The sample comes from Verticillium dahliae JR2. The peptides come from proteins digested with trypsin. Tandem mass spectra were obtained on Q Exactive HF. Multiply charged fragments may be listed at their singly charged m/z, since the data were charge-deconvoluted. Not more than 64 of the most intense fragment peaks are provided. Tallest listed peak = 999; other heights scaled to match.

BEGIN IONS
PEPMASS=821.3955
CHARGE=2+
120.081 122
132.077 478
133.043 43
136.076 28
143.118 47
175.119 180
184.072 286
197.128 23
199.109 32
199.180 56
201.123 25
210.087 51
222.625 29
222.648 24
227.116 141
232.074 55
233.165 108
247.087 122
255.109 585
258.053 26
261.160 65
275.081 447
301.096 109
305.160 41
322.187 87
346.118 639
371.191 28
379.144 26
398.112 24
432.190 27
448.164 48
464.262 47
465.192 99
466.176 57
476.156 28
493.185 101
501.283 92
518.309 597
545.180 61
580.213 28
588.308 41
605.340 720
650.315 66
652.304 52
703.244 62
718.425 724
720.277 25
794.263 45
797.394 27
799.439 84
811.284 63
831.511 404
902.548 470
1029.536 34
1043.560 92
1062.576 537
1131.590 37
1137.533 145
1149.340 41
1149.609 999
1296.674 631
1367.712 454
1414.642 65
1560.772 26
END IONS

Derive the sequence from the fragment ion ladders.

Precursor neutral mass is 1640.776 Da (m/z 821.3955, charge state 2+).

From the C-terminus, the y series, with water plus one proton (19.018) as its origin:
y1 175.119: +156.101 = R
y2 322.187: +147.068 = F
y4 518.309: +196.122 = a gap consistent with P + V
y5 605.340: +87.031 = S
y6 718.425: +113.085 = L/I
y7 831.511: +113.086 = L/I
y8 902.548: +71.037 = A
y9 1062.576: +160.028 = C(+57.02)
y10 1149.609: +87.033 = S
y11 1296.674: +147.065 = F
y12 1367.712: +71.038 = A
Last y -> MH+ (whole peptide): 274.07 = a gap consistent with C(+57.02) + N

b fragments, read from the N-terminus, starting with one proton (1.007):
b2 275.081: +274.074 = a gap consistent with C(+57.02) + N
b3 346.118: +71.037 = A
b4 493.185: +147.067 = F
b5 580.213: +87.028 = S
b7 811.284: +231.071 = a gap consistent with A + C(+57.02)

These steps get as far as [274.074]AFSC(+57.02)ALLS[196.122]FR, leaving the gaps open. Any L could be I.

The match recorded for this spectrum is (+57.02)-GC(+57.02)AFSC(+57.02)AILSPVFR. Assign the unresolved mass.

274.074: (+57.02)-GC(+57.02), 274.074 by calculation
196.122: PV, 196.121 by calculation
The peptide's calculated mass is 1640.780 Da.

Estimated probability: 0.85
Ions assigned: 1149.61 -> y10 | 718.43 -> y6 | 605.34 -> y5 | 346.12 -> b3 | 1296.67 -> y11 | 518.31 -> y4 | 1062.58 -> y9 | 902.55 -> y8 | 1367.71 -> y12 | 275.08 -> b2 | 831.51 -> y7 | 175.12 -> y1 | 247.09 -> a2 | 120.08 -> Imm-F | 493.19 -> b4 | 465.19 -> a4 | 501.28 -> y4-NH3 | 322.19 -> y2 | 811.28 -> b7 | 466.18 -> int C(+57.02)AFS | 232.07 -> int C(+57.02)A | 133.04 -> Imm-C(cam) | 305.16 -> y2-NH3 | 588.31 -> y5-NH3 | 1131.59 -> y10-H2O | 580.21 -> b5 | 432.19 -> int SC(+57.02)AI | 379.14 -> int C(+57.02)AF | 201.12 -> int LS | 197.13 -> int PV